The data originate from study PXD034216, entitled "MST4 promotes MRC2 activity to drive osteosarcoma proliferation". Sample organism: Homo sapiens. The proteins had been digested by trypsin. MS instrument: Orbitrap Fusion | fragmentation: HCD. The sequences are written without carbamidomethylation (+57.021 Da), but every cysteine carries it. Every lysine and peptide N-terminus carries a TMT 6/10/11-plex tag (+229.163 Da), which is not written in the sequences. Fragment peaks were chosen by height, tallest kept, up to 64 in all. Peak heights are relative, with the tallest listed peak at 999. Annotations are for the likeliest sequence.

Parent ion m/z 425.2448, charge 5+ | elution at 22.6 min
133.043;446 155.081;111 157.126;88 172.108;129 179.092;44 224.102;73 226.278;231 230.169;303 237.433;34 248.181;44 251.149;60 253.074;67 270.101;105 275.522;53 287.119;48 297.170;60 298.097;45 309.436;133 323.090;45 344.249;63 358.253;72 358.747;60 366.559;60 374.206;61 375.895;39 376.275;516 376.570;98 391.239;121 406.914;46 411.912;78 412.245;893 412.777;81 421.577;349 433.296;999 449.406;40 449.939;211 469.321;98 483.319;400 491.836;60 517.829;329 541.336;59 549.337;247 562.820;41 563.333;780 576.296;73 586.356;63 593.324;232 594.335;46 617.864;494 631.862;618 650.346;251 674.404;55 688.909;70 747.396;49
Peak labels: 133.043 is imm C(cam), 155.081 is internal PG, 230.169 is tag ion, 251.149 is internal HI, 270.101 is internal CH-CO, 297.170 is y3^2, 298.097 is internal CH, 358.253 is b2^2, 374.206 is y5^2, 375.895 is b5^3, 376.275 is y1, 421.577 is b6^3, 433.296 is y2, 483.319 is b4^2, 563.333 is b5^2, 576.296 is y3-NH3, 593.324 is y3, 631.862 is b6^2, 650.346 is y4, 747.396 is y5
Putative peptide: KQHICHIPGCGK
How sure: very high, 99%
Mods: only the fixed ones
Formula: C84[13C]12H159N24[15N]3O22S2
Theoretical neutral mass: 2121.1908 Da
Share of listed intensity explained: 56%
From protein: Transcription factor Sp3 (SP3, Q02447)
Position in protein: 619-630
Taxon: Homo sapiens
Neutral mass: 2121.188 Da
Order taken from the database: K1-Q2, H3-I4